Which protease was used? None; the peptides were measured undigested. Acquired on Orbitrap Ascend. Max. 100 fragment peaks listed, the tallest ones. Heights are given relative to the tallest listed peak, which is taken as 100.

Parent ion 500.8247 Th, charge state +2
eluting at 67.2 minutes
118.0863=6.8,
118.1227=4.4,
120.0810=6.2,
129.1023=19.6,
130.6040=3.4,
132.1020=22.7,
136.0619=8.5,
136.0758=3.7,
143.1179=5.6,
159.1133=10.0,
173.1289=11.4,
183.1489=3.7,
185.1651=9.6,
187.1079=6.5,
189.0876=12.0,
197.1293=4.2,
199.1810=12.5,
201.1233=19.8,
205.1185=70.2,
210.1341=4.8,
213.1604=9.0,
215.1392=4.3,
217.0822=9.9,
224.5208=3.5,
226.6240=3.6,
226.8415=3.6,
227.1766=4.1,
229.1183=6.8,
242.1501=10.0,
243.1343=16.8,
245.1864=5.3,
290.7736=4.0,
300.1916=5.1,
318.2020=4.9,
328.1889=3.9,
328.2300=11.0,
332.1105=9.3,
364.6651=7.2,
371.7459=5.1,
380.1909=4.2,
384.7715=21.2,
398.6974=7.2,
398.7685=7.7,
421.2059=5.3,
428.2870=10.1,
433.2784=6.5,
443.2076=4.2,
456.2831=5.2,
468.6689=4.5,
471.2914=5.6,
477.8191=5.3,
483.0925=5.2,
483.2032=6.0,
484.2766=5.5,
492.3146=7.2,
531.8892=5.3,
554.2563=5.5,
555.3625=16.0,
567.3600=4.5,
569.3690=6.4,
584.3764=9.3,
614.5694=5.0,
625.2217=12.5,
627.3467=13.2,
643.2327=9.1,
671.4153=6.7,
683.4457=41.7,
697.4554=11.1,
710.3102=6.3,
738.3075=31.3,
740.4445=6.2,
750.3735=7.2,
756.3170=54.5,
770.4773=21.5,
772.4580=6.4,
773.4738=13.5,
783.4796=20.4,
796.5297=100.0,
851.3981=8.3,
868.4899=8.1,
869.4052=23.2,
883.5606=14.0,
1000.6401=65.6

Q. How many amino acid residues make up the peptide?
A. Residues: 9.

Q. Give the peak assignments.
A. 118.0863: y1 +V, 205.1185: y2 +S, 318.2020: y3 +L, 773.4738: y7, 471.2914: b4, 584.3764: b5 +L, 683.4457: b6 +V, 796.5297: b7 +L, 398.7685: b7++, 883.5606: b8 +S, 187.1079: y2-H2O, 300.1916: y3-H2O, 433.2784: b8-H2O++, 492.3146: prec-NH3++, 1000.6401: prec, 328.1889: int. DLV, 456.2831: int. VKDL

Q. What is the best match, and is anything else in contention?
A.
1) KVKDLVLSV	0.99